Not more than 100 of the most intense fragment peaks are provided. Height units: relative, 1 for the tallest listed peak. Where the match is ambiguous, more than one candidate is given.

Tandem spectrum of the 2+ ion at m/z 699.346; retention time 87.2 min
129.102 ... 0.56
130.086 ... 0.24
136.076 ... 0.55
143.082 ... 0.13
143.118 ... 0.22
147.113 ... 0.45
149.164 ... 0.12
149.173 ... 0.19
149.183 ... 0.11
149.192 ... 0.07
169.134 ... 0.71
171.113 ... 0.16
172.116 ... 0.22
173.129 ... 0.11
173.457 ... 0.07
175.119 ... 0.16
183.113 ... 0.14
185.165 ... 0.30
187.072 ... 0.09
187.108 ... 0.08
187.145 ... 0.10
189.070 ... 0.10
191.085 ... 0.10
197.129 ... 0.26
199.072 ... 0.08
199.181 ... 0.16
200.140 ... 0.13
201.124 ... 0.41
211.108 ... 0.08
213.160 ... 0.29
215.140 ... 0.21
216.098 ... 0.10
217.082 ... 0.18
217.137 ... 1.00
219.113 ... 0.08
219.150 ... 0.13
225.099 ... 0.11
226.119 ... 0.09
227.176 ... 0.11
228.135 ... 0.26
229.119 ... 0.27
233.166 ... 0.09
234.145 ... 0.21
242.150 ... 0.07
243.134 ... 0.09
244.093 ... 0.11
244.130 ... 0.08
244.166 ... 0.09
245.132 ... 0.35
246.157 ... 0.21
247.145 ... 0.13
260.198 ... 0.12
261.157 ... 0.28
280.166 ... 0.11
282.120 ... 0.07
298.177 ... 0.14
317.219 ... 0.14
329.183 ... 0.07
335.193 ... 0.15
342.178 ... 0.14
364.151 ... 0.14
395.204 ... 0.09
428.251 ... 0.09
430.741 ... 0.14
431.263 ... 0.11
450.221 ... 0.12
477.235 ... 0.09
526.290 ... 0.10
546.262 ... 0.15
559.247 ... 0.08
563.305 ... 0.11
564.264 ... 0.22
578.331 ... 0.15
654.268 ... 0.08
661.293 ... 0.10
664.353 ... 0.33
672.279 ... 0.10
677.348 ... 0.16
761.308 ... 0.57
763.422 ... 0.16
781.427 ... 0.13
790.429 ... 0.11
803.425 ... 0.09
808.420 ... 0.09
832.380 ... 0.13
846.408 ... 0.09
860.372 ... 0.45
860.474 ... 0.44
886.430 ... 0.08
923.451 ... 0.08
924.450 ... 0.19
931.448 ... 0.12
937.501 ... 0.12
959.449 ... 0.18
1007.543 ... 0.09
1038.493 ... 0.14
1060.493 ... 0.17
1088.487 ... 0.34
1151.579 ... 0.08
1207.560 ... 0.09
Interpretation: LMSEFLLSQDSK
Estimated confidence: 0.90
Also possible: n/a
Elemental formula: C61H100N14O21S
Bond coverage: 8 of 11
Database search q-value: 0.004
Protein match: Signal recognition particle receptor FtsY (ftsY, D5RCM6)
Residues: 113-124
Annotated peaks: 129.102 [y1-H2O+] | 130.086 [y1-NH3+] | 147.113 [y1+] | 217.137 [a2+] | 234.145 [y2+] | 245.132 [b2+] | 477.235 [y4+] | 564.264 [y5+] | 677.348 [y6+] | 790.429 [y7+] | 937.501 [y8+]

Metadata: organism=Fusobacterium nucleatum subsp. nucleatum ATCC 23726. Sample conditions: strain: ATCC 23726; material: cells; genome: NZ_CP028109.1. Protease: trypsin. Instrument: Orbitrap Fusion (fragmentation by HCD).